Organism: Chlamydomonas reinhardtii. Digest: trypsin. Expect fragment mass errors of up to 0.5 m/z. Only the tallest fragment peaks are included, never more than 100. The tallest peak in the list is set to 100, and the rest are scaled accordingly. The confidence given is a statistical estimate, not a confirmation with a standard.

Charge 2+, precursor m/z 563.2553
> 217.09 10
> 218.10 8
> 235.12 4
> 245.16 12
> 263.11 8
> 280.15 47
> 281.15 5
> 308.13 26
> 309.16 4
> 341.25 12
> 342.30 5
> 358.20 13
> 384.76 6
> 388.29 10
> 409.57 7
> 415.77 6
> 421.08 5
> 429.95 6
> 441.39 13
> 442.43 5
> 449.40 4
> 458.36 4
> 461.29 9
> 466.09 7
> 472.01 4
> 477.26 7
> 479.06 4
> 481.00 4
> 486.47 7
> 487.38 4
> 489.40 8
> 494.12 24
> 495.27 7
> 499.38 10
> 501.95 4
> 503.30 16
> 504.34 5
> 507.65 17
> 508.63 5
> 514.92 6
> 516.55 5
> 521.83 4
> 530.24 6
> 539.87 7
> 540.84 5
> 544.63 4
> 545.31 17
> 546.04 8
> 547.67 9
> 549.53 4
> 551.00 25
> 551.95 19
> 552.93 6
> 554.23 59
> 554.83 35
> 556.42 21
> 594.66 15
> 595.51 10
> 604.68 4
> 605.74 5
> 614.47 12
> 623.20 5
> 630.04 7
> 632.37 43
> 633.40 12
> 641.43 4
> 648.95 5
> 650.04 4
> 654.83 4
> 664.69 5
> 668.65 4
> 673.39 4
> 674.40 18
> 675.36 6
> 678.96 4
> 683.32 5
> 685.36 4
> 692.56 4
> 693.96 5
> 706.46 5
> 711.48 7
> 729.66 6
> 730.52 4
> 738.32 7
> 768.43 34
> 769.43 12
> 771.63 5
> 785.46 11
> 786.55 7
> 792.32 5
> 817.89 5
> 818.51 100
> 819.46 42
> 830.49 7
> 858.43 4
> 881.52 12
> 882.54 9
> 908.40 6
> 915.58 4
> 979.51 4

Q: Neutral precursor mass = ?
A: That works out to 1124.496 Da: (m/z − 1.00728) × 2.

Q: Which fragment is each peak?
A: {"388.29": "y4", "503.30": "y5", "632.37": "y6", "818.51": "y7", "308.13": "b2", "494.12": "b3", "623.20": "b4", "738.32": "b5", "908.40": "b7", "979.51": "b8", "280.15": "a2", "554.23": "precursor-H2O^2", "495.27": "b3 13C", "504.34": "y5 13C", "633.40": "y6 13C", "819.46": "y7 13C"}

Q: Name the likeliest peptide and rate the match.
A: C(+57.02)FWEDAVAK (0.99)

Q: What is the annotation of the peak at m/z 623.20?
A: The peak at m/z 623.20 is b4: the first 4 residues (CFWE), charge 1+.

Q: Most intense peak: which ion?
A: m/z 818.51 represents y7, namely the last 7 residues (WEDAVAK), charge 1+.

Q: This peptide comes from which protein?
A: Uncharacterized protein (CHLRE_07g351000v5, A0A2K3DLB1), residues 787 to 795.

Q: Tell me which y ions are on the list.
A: y4, y5, y6 and y7.